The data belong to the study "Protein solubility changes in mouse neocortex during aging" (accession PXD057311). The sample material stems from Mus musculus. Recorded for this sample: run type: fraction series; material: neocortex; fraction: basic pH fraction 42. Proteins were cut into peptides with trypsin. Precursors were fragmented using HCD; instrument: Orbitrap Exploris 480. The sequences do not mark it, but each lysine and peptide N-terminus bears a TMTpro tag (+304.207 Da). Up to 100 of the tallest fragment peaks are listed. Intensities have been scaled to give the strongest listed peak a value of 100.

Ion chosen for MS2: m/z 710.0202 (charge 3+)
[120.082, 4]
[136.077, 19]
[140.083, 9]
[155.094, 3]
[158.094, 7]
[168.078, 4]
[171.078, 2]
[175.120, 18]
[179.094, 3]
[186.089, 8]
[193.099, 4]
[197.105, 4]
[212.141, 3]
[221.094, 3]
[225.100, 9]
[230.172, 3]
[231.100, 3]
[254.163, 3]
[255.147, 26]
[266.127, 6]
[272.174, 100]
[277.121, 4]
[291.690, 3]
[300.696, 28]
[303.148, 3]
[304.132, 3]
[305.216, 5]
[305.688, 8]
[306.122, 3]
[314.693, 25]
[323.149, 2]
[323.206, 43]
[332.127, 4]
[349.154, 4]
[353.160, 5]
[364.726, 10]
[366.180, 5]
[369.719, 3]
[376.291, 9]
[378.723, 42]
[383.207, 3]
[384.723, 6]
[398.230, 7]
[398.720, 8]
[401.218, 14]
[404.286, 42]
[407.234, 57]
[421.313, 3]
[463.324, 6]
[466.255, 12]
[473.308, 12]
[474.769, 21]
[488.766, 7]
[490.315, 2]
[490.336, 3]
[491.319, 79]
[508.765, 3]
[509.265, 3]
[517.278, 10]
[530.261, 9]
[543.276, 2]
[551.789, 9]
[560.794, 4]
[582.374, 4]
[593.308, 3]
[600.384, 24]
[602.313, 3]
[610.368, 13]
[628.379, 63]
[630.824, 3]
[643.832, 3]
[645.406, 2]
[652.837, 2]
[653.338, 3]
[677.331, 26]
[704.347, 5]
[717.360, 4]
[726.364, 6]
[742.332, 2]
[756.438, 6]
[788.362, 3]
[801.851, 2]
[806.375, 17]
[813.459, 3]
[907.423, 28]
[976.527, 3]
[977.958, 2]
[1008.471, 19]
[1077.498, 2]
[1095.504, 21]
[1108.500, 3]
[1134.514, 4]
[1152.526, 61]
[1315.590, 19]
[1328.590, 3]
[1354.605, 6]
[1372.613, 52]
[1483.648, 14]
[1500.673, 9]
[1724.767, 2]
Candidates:
1. VSHQGYGSTTEFEEPR	0.99
Modifications: only the fixed ones; Calculated monoisotopic mass: 2127.0194 Da; Bonds covered: 15 of 15; Protein match: Alpha-2-macroglobulin receptor-associated protein (Lrpap1, P55302); Residues: 244-259; Taxon: Mus musculus; Measured neutral mass: 2127.039 Da; Residues whose order the peaks leave open: none
Ions assigned: y2 = 272.174, b2 = 491.319, b3 = 628.379, y10 = 1152.526, b5 2+ = 407.234, y12 = 1372.613, b1 = 404.286, b4 2+ = 378.723, y7 = 907.423, y5 = 677.331, y2-NH3 = 255.147, b3 2+ = 314.693, a3 = 600.384, y9 = 1095.504, Imm-Y = 136.077, y8 = 1008.471, y11 = 1315.590, y1 = 175.120, y6 = 806.375, y13-NH3 = 1483.648, y3 = 401.218, b3-H2O = 610.368, b2-H2O = 473.308, b7 2+ = 517.278, y4 = 530.261, a1 = 376.291, b8-H2O 2+ = 551.789, y13 = 1500.673, int. SH = 225.100, b5-NH3 2+ = 398.720, int. QG = 186.089, b3-H2O 2+ = 305.688, b5-H2O 2+ = 398.230, y1-NH3 = 158.094, b6 2+ = 488.766, a2 = 463.324, int. HQ = 266.127, b4 = 756.438, b11 2+ = 726.364, y12-H2O = 1354.605, whole tag = 305.216, int. SHQ = 353.160, precursor-NH3 3+ = 704.347, int. QGY = 349.154, int. EF = 277.121, b11-H2O 2+ = 717.360, int. SH-CO = 197.105, y10-H2O = 1134.514, b8 2+ = 560.794, Imm-F = 120.082, int. GY-CO = 193.099, int. GY = 221.094, y3-H2O = 383.207, b7-NH3 2+ isotope = 509.265, b4-H2O 2+ = 369.719, b9-H2O 2+ = 602.313, b5 = 813.459, b7-NH3 2+ = 508.765, int. TE = 231.100, b10-H2O 2+ isotope = 653.338, y2-H2O = 254.163, y6-H2O = 788.362, b6 = 976.527, y15 = 1724.767, y9-H2O = 1077.498, b10-H2O 2+ = 652.837, y13-NH3 2+ = 742.332, int. HQG = 323.149